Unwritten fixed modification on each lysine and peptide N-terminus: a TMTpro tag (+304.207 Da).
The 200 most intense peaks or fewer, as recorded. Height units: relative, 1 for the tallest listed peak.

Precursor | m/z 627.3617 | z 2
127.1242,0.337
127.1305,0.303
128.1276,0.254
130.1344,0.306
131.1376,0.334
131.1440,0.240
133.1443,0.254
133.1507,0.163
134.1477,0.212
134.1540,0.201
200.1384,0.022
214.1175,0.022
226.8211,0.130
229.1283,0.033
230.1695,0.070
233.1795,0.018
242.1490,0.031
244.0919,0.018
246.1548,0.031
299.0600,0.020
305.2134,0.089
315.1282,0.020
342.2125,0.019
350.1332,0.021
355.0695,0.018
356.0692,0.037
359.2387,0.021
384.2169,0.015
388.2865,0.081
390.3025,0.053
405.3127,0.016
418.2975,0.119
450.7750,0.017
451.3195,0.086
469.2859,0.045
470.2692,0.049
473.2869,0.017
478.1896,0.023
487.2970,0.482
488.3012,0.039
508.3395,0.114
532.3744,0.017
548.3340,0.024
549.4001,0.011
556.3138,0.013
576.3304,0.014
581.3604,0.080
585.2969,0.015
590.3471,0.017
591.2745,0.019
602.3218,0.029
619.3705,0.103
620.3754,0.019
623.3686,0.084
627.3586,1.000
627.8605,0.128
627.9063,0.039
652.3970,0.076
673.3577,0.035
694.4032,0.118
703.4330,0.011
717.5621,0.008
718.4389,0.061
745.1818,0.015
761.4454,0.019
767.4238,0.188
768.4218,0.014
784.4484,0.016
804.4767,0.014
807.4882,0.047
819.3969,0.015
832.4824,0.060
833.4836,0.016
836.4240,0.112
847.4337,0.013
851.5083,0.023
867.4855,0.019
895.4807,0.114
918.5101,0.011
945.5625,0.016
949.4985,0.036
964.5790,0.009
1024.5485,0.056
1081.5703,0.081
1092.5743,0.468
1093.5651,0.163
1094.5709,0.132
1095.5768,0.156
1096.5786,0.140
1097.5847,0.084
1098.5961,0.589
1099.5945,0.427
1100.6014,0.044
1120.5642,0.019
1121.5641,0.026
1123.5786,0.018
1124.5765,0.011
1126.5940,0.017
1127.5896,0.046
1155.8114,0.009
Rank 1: IYADQLAR
Certainty: 99%
Alternative assignments: n/a
PTMs: only the fixed ones
Monoisotopic mass: 1252.7100 Da
Mass error: -0.9 ppm
Bonds covered: 6 of 7
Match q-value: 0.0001
Protein: Uncharacterized protein (Bd0485, Q6MQI1)
Residues: 262-269
Organism: Bdellovibrio bacteriovorus
Residues the ladder does not order: A7-R8
Annotation: 127.1242: tag reporter; 127.1305: tag reporter; 128.1276: tag reporter; 130.1344: tag reporter; 131.1376: tag reporter; 131.1440: tag reporter; 133.1443: tag reporter; 133.1507: tag reporter; 134.1477: tag reporter; 134.1540: tag reporter; 229.1283: y2-NH3; 246.1548: y2; 305.2134: cleaved tag; 315.1282: internal ADQ; 342.2125: y3-NH3; 350.1332: internal YAD; 359.2387: y3; 390.3025: a1; 418.2975: b1; 469.2859: y4-H2O; 470.2692: y4-NH3; 478.1896: internal YADQ; 487.2970: y4; 488.3012: y4 M+1; 581.3604: b2; 585.2969: y5-NH3; 602.3218: y5; 627.3586: p²⁺; 627.8605: p²⁺ M+1; 652.3970: b3; 673.3577: y6; 767.4238: b4; 768.4218: b4 M+1; 819.3969: y7-NH3; 836.4240: y7; 867.4855: a5; 895.4807: b5

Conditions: Species sampled: Bdellovibrio bacteriovorus HD100. Recorded for this sample: strain: HD100 and K-12 MG1655; material: cell pellet; genotype: wild type; medium: Ca/HEPES buffer. The proteins underwent trypsin digestion. Acquisition was done on Orbitrap Fusion Lumos.